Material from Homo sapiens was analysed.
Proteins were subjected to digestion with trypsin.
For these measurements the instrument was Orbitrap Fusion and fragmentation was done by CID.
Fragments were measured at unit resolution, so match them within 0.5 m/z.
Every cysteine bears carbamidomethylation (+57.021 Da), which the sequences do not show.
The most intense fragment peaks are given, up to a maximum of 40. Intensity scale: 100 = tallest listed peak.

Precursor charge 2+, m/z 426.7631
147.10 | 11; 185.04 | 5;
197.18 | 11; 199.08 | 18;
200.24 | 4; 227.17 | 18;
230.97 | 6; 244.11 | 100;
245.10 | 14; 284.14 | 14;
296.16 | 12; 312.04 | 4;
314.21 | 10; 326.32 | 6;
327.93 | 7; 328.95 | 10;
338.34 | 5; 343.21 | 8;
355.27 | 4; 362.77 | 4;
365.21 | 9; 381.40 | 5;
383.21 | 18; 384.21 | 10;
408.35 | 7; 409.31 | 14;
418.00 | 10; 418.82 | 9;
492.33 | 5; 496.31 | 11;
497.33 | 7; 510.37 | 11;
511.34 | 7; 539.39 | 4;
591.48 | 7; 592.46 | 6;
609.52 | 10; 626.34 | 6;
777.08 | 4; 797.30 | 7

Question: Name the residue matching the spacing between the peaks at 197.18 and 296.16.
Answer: They sit 98.98 apart, and that matches valine (V) (residue mass 99.07).

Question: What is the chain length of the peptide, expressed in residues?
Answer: The peptide is 8 residues long.

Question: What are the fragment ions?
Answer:
147.10 y1
197.18 b2
227.17 y2-NH3
244.11 y2
296.16 b3
328.95 y6^2
355.27 a4
365.21 b4-H2O
383.21 b4
418.00 parent-H2O^2
496.31 b5
539.39 y5-H2O
591.48 b6-H2O
609.52 b6

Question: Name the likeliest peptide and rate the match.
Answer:
  (ac)-GPVSLLPK 99%

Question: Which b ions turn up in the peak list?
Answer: b2, b3, b4, b5 and b6.

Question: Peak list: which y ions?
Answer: y1, y2 and y6.

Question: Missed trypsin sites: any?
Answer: Count: 0.